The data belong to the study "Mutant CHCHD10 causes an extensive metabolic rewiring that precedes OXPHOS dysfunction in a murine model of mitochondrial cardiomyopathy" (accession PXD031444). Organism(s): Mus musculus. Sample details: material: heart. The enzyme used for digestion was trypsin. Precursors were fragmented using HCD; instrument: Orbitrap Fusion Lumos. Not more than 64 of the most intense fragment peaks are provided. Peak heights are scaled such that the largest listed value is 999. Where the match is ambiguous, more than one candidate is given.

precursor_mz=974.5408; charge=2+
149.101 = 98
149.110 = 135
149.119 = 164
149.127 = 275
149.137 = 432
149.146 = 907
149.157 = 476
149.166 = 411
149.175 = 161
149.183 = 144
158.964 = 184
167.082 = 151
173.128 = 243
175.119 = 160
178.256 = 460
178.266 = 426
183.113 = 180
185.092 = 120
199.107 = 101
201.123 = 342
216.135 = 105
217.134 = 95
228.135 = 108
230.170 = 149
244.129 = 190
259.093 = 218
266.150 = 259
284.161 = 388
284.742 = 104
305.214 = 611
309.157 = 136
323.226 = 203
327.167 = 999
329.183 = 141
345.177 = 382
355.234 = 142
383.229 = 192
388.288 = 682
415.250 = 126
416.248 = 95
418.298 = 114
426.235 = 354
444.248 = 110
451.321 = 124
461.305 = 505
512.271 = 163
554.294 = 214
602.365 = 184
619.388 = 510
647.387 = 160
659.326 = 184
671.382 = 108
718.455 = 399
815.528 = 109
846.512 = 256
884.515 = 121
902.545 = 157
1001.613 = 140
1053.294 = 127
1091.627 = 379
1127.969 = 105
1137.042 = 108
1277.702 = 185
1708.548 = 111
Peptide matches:
- SGVTVQVWK[+304.2071]PSVVEE (90%)
Molecular formula: C82[13C]7H143N19[15N]2O27; Theoretical neutral mass: 1947.0638 Da; Bond coverage: 6 of 14; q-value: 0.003; Protein: Synaptopodin-2 (Synpo2, Q91YE8); Taxon: Mus musculus
Ion assignments:
659.326 → y6
1091.627 → y7
1277.702 → y8
244.129 → b3
345.177 → b4
444.248 → b5
259.093 → y2-18
327.167 → b4-18
426.235 → b5-18
554.294 → b6-18
216.135 → a3
416.248 → a5
266.150 → internal PSV-18
284.161 → internal PSV
329.183 → internal TVQ
383.229 → internal PSVV
512.271 → internal PSVVE
718.455 → internal VWK[+304.2071]
846.512 → internal QVWK[+304.2071]
305.214 → intact tag